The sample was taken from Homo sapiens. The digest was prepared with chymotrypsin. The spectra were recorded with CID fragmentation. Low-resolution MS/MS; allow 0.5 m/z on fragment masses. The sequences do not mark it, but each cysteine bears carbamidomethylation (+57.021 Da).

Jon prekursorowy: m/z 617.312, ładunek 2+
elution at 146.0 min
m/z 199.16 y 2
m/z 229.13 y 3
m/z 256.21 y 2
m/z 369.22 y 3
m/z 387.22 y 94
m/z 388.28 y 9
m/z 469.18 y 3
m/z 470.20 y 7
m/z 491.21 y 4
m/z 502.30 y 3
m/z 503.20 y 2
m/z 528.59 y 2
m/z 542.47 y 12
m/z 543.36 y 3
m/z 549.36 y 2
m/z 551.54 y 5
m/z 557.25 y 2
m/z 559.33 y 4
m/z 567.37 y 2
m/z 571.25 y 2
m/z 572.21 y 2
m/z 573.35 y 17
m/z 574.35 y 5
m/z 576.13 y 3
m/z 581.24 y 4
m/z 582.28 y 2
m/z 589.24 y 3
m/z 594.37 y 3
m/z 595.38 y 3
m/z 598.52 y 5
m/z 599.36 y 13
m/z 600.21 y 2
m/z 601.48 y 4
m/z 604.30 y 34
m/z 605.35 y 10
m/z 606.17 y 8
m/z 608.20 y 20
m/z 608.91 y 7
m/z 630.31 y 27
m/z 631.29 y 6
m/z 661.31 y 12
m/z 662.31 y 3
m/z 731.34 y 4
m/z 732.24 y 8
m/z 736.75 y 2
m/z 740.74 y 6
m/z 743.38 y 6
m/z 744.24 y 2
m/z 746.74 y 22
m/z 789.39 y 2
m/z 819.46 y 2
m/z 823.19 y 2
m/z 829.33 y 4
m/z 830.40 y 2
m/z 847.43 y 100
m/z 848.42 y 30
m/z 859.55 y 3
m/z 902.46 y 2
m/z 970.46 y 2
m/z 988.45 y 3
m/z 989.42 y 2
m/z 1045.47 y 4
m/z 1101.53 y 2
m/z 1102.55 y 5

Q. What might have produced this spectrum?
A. VFEDLGWPTGL, probability 99%

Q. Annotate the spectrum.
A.
  847.43 b7
  387.22 y4
  604.30 b5
  848.42 b7 13C
  630.31 y6
  608.20 precursor-H2O++
  573.35 y5
  661.31 b6
  605.35 b5 13C
  388.28 y4 13C
  631.29 y6 13C
  743.38 y7
  1102.55 b10
  574.35 y5 13C
  829.33 b7-H2O
  491.21 b4
  1045.47 b9
  662.31 b6 13C
  369.22 y4-H2O
  229.13 b2-H2O
  830.40 b7-H2O 13C
  744.24 y7 13C

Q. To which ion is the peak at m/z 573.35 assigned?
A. m/z 573.35 corresponds to y5, i.e. the last 5 residues (WPTGL), charge 1+.

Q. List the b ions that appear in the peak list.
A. b4, b5, b6, b7, b9 and b10.